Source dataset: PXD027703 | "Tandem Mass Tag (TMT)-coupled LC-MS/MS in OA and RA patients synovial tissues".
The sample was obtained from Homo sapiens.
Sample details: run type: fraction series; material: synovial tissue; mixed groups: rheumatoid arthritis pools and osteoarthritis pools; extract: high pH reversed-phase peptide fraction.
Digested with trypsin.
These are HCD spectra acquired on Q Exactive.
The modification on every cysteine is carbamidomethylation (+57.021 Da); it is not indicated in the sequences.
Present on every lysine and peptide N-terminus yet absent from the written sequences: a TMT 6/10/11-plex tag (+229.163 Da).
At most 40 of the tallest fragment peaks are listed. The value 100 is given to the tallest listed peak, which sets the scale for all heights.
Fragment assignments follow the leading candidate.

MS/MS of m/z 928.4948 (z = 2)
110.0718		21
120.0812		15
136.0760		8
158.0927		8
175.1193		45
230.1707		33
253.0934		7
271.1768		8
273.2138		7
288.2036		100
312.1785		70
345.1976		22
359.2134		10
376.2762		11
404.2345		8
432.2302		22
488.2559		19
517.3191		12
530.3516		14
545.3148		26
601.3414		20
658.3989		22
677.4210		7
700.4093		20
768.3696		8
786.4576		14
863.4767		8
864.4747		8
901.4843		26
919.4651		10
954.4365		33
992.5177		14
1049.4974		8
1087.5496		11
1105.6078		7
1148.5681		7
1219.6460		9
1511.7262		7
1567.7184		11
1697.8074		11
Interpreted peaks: 175.12: y1 +R; 312.18: y2 +H; 864.47: y7; 359.21: b1 +E; 488.26: b2 +E; 601.34: b3 +L; 700.41: b4 +V; 863.48: b5 +Y; 992.52: b6 +E; 1105.61: b7 +L; 1219.65: b8 +N; 158.09: y1-NH3; 110.07: imm H; 136.08: imm Y; 230.17: whole tag
Sequences that fit:
#1 EELVYELNPLDHR (prob. 99%)
Modifications: only the fixed ones
Molecular formula: C80[13C]4H131N20[15N]O26
Matched intensity: 41%
Cleavages seen: 10 of 12
Likely also present: DSLLQDGEFSMDLR, charge 2, m/z 927.96; its peaks: 288.20: y2; 432.23: b2; 545.31: b3; 658.40: b4; 768.37: y6; 786.46: b5; 901.48: b6; 954.44: y8; 1087.55: b8; 1567.72: b12